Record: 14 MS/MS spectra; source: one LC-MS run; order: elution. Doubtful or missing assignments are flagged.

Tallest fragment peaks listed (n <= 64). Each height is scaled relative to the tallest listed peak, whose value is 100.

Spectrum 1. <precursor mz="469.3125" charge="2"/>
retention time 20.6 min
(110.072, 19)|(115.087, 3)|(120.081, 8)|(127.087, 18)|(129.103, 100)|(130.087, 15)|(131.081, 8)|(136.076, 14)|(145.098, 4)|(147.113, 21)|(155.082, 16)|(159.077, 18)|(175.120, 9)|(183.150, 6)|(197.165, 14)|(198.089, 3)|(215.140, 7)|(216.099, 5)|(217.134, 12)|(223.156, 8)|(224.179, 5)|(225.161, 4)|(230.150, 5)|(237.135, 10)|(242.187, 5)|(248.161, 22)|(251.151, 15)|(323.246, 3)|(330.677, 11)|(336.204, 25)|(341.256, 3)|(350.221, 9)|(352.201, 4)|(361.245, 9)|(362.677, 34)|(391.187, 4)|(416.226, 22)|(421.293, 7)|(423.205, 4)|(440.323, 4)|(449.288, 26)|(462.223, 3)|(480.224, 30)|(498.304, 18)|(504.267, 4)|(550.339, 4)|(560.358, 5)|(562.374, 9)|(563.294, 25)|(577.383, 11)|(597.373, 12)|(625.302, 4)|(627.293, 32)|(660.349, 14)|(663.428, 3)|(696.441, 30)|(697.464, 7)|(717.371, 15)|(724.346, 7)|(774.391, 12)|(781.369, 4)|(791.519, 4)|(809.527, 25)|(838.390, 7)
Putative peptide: KLVVHITK [99%]
Modifications: none | Share of listed intensity explained: 46% | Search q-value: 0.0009 | Cleavage: one end was not made by the enzyme
Interpreted peaks:
147.113: y1
248.161: y2
361.245: y3
498.304: y4
597.373: y5
696.441: y6
809.527: y7
242.187: b2
341.256: b3
440.323: b4
577.383: b5
791.519: b7
129.103: y1-H2O
130.087: y1-NH3
230.150: y2-H2O
224.179: b2-H2O
225.161: b2-NH3
323.246: b3-H2O
560.358: b5-NH3
336.204: VVH internal
350.221: VHI internal
352.201: HIT internal
449.288: LVVH internal
110.072: imm. H

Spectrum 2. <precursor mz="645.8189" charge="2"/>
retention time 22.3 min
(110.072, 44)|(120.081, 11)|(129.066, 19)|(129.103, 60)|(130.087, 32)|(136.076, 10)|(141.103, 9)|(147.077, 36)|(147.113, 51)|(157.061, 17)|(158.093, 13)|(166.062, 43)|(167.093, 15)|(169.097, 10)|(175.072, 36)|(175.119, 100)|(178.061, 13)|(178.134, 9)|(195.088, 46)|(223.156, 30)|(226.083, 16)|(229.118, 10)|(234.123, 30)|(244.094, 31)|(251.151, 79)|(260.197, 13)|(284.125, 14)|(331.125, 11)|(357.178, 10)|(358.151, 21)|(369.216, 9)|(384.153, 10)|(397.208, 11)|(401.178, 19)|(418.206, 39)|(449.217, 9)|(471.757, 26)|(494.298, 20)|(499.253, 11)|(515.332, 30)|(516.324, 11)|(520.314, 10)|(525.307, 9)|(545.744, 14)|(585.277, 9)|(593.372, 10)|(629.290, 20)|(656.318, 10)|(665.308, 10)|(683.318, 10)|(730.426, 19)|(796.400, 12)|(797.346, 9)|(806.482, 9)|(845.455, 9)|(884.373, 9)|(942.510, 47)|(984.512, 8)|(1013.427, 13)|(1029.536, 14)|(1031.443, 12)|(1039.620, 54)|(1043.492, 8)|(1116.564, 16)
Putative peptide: SSSSPDHVSFIK [99%]
Modifications: none | Share of listed intensity explained: 41% | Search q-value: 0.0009 | Cleavage: one end was not made by the enzyme
Interpreted peaks:
147.113: y1
260.197: y2
494.298: y4
593.372: y5
730.426: y6
845.455: y7
942.510: y8
471.757: y8^2
1029.536: y9
1116.564: y10
175.072: b2
797.346: b8
884.373: b9
1031.443: b10
129.103: y1-H2O
130.087: y1-NH3
157.061: b2-H2O
244.094: b3-H2O
331.125: b4-H2O
1013.427: b10-H2O
147.077: a2
449.217: PDHV internal
683.318: PDHVSF internal
110.072: imm. H
120.081: imm. F

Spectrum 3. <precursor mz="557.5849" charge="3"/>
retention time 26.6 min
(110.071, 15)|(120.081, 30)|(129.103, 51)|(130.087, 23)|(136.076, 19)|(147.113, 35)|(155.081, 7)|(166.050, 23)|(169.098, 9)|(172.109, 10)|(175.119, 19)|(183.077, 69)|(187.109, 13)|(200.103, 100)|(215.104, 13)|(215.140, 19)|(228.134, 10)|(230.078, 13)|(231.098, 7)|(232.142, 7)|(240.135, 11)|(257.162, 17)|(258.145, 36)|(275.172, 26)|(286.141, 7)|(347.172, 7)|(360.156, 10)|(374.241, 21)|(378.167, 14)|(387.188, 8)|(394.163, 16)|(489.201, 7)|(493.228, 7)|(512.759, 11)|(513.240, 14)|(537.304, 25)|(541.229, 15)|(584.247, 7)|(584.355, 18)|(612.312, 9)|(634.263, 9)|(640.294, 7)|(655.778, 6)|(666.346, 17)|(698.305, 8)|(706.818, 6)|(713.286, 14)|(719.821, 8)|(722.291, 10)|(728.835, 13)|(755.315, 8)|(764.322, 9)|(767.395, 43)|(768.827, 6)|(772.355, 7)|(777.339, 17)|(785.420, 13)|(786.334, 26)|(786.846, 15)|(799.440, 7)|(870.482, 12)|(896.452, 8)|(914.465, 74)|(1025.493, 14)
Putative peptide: VDAIKETLENDEEK plus a calcium ion in place of two protons (+37.947 Da), site not determined [40%]
Interpreted peaks:
147.113: y1
634.263: y5
728.835: y12^2
786.334: y13^2
215.104: b2
286.141: b3
698.305: b12^2
129.103: y1-H2O
130.087: y1-NH3
387.188: y3-H2O
719.821: y12-H2O^2
777.339: b7-H2O
187.109: a2
258.145: a3

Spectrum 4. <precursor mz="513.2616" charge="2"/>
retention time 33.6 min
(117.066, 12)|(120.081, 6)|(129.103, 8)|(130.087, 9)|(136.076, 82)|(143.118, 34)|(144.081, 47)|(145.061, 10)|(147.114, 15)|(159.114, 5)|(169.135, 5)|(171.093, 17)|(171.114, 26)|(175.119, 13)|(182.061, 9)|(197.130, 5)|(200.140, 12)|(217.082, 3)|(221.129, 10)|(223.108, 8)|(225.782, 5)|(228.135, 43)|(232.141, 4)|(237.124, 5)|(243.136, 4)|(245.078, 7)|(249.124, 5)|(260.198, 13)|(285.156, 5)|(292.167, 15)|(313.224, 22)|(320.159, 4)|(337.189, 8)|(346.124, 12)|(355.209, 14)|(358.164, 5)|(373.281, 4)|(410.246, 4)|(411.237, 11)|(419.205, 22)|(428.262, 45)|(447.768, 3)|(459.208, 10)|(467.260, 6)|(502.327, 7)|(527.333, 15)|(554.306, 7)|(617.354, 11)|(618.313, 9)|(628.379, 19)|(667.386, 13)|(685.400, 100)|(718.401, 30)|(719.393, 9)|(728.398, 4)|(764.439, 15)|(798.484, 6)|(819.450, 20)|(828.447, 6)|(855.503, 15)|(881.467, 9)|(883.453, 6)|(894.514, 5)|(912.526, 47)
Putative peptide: GSYTDELLK [50%]; alternatively GSYTDELIK [50%]
The I/L forms fit the peaks equally well.
Interpreted peaks (first sequence):
147.114: y1
260.198: y2
373.281: y3
502.327: y4
617.354: y5
718.401: y6
881.467: y7
145.061: b2
129.103: y1-H2O
130.087: y1-NH3
117.066: a2
346.124: TDE internal
358.164: DEL internal
459.208: TDEL internal
136.076: imm. Y

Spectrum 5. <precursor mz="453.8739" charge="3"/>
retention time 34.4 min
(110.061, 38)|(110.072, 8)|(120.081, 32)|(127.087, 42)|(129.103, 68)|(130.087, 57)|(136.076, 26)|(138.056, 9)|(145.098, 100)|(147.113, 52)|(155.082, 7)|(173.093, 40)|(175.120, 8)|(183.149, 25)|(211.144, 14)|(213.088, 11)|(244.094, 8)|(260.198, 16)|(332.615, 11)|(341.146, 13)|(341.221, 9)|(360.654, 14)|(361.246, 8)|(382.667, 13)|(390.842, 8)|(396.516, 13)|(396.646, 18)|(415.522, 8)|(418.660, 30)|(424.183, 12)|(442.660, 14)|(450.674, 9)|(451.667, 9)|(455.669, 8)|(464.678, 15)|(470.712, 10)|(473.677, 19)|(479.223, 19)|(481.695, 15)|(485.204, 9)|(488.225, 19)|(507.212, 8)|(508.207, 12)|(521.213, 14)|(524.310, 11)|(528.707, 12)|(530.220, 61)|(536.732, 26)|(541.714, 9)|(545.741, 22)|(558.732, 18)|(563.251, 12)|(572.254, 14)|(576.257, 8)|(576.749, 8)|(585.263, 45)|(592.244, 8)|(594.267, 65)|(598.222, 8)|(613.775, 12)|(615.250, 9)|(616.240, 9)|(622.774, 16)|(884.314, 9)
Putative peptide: ATPDQVADYTLK plus a calcium ion in place of two protons (+37.947 Da), site not determined [90%]
Interpreted peaks:
147.113: y1
260.198: y2
361.246: y3
524.310: y4
488.225: y8^2
545.741: y9^2
594.267: y10^2
396.516: y10^3
173.093: b2
129.103: y1-H2O
130.087: y1-NH3
479.223: y8-H2O^2
536.732: y9-H2O^2
585.263: y10-H2O^2
155.082: b2-H2O
145.098: a2
213.088: PD internal
244.094: DQ internal
341.146: PDQ internal
136.076: imm. Y

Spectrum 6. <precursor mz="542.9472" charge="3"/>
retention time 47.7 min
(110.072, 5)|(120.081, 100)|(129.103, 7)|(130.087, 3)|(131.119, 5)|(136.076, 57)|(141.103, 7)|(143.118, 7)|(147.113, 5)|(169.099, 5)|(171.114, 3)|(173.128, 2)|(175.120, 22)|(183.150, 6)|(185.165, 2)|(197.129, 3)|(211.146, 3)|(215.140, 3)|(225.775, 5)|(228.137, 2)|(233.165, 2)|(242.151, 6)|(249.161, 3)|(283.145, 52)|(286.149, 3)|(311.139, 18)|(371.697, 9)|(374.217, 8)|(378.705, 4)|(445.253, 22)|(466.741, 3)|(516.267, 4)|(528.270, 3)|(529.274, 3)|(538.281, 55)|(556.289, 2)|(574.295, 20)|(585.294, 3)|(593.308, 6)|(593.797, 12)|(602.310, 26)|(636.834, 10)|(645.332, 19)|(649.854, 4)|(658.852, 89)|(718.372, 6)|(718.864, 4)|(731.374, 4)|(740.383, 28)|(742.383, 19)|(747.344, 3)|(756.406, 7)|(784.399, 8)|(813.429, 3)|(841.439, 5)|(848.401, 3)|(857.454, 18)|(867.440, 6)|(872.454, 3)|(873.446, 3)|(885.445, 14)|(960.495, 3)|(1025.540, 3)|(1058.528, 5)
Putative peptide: none found

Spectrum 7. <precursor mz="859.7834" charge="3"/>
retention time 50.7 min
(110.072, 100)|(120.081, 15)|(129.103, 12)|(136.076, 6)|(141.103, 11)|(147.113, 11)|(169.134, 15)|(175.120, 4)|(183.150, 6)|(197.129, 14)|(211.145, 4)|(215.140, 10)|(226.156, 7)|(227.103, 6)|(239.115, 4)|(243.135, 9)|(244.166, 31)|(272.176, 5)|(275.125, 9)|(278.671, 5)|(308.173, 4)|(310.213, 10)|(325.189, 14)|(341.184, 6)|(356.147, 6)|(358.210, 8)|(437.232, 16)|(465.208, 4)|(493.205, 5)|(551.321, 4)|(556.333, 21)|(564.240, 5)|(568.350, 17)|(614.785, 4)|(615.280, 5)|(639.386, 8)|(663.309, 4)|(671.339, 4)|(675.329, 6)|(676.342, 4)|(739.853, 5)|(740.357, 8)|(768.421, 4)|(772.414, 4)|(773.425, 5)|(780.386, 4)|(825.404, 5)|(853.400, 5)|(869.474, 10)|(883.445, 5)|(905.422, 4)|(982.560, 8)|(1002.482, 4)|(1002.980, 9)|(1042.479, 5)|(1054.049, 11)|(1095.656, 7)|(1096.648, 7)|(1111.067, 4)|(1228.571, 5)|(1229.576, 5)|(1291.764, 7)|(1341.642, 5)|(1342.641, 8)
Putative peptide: ELINPEVQIITVENTPDDPRQR picked at isotope +1 [90%]
Modifications: none | Share of listed intensity explained: 12% | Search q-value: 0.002
Interpreted peaks:
175.120: y1
556.333: y4
278.671: y4^2
883.445: y7
1054.049: y18^2
1111.067: y19^2
243.135: b2
215.140: a2

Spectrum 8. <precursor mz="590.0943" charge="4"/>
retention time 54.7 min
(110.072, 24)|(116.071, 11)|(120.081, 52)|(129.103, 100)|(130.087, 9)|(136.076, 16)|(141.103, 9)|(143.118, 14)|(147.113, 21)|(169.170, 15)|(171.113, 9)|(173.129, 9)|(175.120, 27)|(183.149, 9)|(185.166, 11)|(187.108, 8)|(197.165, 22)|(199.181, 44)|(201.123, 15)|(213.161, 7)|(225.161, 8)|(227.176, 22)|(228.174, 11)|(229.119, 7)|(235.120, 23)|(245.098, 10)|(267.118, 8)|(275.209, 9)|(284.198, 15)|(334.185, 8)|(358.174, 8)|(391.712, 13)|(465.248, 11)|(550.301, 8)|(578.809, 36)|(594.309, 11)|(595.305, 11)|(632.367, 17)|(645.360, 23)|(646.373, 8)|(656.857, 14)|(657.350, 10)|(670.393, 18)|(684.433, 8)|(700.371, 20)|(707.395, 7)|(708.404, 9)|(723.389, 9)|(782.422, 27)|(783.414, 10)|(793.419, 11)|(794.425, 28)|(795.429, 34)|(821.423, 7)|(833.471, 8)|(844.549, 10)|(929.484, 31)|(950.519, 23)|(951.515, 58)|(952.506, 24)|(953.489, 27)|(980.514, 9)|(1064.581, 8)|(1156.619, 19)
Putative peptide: VKPHVLLGLSGVGGIFHEEVLR picked at isotope +1 [99%]
Modifications: none | Share of listed intensity explained: 32% | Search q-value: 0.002
Interpreted peaks:
175.120: y1
645.360: y5
782.422: y6
391.712: y6^2
929.484: y7
465.248: y7^2
550.301: y9^2
1156.619: y10
578.809: y10^2
656.857: y12^2
700.371: y13^2
632.367: y18^3
228.174: b2
844.549: b8
284.198: LLG internal
110.072: imm. H
120.081: imm. F

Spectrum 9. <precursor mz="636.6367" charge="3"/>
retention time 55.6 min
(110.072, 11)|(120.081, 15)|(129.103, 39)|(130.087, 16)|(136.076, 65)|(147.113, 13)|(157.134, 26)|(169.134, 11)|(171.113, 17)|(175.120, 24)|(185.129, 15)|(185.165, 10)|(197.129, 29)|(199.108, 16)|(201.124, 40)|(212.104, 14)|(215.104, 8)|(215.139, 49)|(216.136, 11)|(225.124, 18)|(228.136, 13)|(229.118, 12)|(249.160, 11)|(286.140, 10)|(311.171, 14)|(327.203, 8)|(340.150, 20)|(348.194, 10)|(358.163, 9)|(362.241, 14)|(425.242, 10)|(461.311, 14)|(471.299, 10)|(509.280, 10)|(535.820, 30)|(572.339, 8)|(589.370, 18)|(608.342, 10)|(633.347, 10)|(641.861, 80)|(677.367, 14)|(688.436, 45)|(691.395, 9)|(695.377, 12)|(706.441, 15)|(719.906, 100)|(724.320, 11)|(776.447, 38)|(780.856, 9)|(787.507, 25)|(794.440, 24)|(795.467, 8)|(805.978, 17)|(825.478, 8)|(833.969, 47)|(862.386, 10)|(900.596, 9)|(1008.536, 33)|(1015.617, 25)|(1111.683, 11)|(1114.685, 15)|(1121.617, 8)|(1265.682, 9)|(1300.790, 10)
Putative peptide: LAYIALDYEQELETAK plus a calcium ion in place of two protons (+37.947 Da), site not determined [30%]
Interpreted peaks:
147.113: y1
724.320: y12^2
780.856: y13^2
862.386: y14^2
185.129: b2
348.194: b3
129.103: y1-H2O
130.087: y1-NH3
201.124: y2-NH3
157.134: a2
136.076: imm. Y

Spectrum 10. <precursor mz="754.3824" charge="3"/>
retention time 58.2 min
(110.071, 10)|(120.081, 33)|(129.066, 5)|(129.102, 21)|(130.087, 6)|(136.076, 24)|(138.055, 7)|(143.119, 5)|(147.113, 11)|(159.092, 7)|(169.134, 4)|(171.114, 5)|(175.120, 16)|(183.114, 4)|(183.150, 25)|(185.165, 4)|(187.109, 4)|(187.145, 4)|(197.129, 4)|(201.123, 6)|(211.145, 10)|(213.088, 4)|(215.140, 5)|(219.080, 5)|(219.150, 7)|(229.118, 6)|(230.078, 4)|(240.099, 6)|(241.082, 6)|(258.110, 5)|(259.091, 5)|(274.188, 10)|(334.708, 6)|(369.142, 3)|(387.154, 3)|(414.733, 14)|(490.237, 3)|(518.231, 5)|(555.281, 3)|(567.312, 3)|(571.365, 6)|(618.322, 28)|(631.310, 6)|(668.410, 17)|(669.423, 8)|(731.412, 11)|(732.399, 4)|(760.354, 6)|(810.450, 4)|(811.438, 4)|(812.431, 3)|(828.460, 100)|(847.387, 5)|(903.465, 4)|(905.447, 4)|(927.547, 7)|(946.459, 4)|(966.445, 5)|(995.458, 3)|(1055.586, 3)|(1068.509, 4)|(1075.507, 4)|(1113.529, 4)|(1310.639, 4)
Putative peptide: AM[+15.9949]EGLLESVEEQVPIGSAEVR picked at isotope +2 [99%]
Modifications: oxidation on M2 | Share of listed intensity explained: 43% | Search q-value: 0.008
Interpreted peaks:
175.120: y1
274.188: y2
618.322: y6
731.412: y7
828.460: y8
414.733: y8^2
1055.586: y10
219.080: b2
518.231: b5
631.310: b6
760.354: b7
847.387: b8
946.459: b9
1075.507: b10
810.450: y8-H2O
811.438: y8-NH3
567.312: b6-CH4SO
490.237: a5
369.142: EEQ-H2O internal
387.154: EEQ internal
555.281: PIGSAE internal

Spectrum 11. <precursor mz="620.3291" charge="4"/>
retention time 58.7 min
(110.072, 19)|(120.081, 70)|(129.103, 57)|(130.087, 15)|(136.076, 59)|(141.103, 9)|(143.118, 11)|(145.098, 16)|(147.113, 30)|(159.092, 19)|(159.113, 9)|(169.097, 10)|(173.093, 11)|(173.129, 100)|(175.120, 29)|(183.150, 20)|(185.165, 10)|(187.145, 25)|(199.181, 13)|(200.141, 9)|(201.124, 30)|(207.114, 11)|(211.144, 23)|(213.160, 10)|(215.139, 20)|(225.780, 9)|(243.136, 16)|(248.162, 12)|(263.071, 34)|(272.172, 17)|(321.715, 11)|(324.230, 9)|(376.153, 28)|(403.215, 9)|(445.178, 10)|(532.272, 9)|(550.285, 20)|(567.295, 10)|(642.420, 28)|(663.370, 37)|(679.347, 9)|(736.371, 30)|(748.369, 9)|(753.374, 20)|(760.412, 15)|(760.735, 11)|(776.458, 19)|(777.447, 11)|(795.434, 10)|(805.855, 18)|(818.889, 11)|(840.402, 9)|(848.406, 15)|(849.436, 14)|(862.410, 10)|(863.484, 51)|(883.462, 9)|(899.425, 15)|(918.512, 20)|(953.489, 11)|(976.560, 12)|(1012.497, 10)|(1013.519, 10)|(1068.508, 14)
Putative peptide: TVNQDGFKPNLETQLIPLLATK and a potassium ion in place of a proton (+37.956 Da), position not fixed by the fragments [40%]
Interpreted peaks:
147.113: y1
248.162: y2
642.420: y6
321.715: y6^2
201.124: b2
862.410: b15^2
129.103: y1-H2O
130.087: y1-NH3
173.129: a2
324.230: LIP internal
120.081: imm. F

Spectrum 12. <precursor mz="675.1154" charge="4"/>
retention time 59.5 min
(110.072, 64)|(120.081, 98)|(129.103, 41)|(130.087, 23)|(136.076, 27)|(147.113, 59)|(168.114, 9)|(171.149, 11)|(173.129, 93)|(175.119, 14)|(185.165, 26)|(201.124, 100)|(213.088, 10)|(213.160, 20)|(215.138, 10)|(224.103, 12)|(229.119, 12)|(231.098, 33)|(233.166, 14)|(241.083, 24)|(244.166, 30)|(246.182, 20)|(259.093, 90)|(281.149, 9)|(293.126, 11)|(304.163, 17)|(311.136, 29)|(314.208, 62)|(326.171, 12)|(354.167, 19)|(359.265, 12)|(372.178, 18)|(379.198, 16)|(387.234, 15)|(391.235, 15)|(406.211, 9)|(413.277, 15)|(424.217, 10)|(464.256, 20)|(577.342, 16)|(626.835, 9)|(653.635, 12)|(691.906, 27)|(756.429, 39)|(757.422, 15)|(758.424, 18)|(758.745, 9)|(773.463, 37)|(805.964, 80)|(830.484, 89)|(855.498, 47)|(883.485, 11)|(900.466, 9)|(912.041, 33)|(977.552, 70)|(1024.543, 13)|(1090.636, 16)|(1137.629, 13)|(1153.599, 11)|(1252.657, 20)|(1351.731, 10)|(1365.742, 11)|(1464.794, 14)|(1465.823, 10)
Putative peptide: DLLVNFKSELAVIELEIQMTNKK, carrying a sodium ion in place of a proton (+21.982 Da) at an undetermined site [30%]
Interpreted peaks:
147.113: y1
229.119: b2
830.484: b7
1252.657: b11
626.835: b11^2
1351.731: b12
1464.794: b13
129.103: y1-H2O
130.087: y1-NH3
201.124: a2
314.208: a3
354.167: ELE-H2O internal
372.178: ELE internal
120.081: imm. F

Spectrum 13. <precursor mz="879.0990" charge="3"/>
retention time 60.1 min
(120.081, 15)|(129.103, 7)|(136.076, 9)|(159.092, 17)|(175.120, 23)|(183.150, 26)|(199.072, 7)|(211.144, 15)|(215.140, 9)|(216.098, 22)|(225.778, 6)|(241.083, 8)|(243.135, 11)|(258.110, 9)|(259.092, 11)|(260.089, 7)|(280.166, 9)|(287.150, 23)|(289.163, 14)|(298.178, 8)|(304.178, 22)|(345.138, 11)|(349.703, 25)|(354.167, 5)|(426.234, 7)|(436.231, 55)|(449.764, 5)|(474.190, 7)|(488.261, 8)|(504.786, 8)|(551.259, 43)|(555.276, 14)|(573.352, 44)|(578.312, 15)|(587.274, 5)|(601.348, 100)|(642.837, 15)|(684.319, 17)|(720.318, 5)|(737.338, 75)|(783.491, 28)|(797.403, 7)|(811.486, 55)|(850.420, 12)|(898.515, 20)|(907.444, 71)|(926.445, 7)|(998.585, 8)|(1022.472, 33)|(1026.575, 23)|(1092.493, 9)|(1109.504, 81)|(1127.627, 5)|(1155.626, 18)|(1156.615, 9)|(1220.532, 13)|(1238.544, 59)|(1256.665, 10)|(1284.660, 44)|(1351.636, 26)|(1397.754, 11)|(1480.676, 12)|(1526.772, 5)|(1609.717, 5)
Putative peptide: FRPSIPISQEELESDGLWDFNR [75%]
Interpreted peaks:
175.120: y1
289.163: y2
436.231: y3
551.259: y4
737.338: y5
850.420: y6
907.444: y7
1022.472: y8
1109.504: y9
1238.544: y10
1351.636: y11
1480.676: y12
1609.717: y13
304.178: b2
488.261: b4
601.348: b5
349.703: b6^2
811.486: b7
898.515: b8
449.764: b8^2
1026.575: b9
1155.626: b10
578.312: b10^2
1284.660: b11
642.837: b11^2
1397.754: b12
720.318: y5-NH3
1220.532: y10-H2O
287.150: b2-NH3
504.786: b9-H2O^2
573.352: a5
783.491: a7
998.585: a9
1127.627: a10
1256.665: a11
183.150: IP-CO internal
211.144: IP internal
215.140: EL-CO internal
216.098: SQ internal
241.083: EE-H2O internal
243.135: EL internal
258.110: QE internal
259.092: EE internal
260.089: SDG internal
280.166: PSI-H2O internal
298.178: PSI internal
426.234: PISQ internal
555.276: PISQE internal
684.319: PISQEE internal
120.081: imm. F
159.092: imm. W

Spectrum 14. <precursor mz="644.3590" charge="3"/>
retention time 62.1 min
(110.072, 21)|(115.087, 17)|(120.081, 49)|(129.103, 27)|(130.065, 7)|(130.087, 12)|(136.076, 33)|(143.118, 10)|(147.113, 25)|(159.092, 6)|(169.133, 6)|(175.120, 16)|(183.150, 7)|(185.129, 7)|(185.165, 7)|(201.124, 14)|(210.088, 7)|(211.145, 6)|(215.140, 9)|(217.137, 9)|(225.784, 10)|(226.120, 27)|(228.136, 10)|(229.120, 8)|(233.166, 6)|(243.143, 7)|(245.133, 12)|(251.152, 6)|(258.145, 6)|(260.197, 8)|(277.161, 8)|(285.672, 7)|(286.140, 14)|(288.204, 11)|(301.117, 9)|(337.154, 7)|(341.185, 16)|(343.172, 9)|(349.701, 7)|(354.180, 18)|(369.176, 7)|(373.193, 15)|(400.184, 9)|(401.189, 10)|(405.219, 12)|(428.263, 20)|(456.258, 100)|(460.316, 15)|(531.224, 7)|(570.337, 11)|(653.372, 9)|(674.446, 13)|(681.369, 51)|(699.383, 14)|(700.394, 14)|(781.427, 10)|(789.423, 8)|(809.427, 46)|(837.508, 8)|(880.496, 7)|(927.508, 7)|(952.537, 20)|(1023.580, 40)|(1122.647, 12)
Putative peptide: DRALPQQVADYTLSLLK [75%]
Interpreted peaks:
147.113: y1
260.197: y2
460.316: y4
674.446: y6
837.508: y7
952.537: y8
1023.580: y9
1122.647: y10
343.172: b3
456.258: b4
277.161: b5^2
681.369: b6
341.185: b6^2
809.427: b7
405.219: b7^2
129.103: y1-H2O
130.087: y1-NH3
428.263: a4
653.372: a6
183.150: LP-CO internal
185.129: AL internal
201.124: LS internal
211.145: LP internal
215.140: TL internal
226.120: PQ internal
228.136: QV internal
286.140: VAD internal
354.180: PQQ internal
136.076: imm. Y

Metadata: Digest: trypsin. These are HCD spectra.